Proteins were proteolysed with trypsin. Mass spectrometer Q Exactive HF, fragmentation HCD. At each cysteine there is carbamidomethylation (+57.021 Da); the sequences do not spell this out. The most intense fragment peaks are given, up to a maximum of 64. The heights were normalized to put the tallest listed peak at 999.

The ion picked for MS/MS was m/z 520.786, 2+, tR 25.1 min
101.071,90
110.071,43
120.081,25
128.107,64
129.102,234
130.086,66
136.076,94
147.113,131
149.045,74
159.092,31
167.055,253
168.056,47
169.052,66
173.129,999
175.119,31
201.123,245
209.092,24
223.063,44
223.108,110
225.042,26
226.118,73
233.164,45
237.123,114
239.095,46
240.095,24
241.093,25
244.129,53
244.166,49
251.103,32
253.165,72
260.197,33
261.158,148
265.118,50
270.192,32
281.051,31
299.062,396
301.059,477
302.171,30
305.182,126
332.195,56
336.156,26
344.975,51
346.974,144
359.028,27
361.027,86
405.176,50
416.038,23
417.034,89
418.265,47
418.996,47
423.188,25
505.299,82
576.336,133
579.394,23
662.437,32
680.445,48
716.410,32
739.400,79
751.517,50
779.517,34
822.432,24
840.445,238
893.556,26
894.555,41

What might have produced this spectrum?
  TVTYASIGTK 99%

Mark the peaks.
129.102 = y1-H2O; 130.086 = y1-NH3; 136.076 = imm(Y); 147.113 = y1; 173.129 = a2; 201.123 = b2; 302.171 = b3; 305.182 = y3; 336.156 = int(TYA); 418.265 = y4; 423.188 = int(TYAS); 505.299 = y5; 576.336 = y6; 739.400 = y7; 822.432 = y8-H2O; 840.445 = y8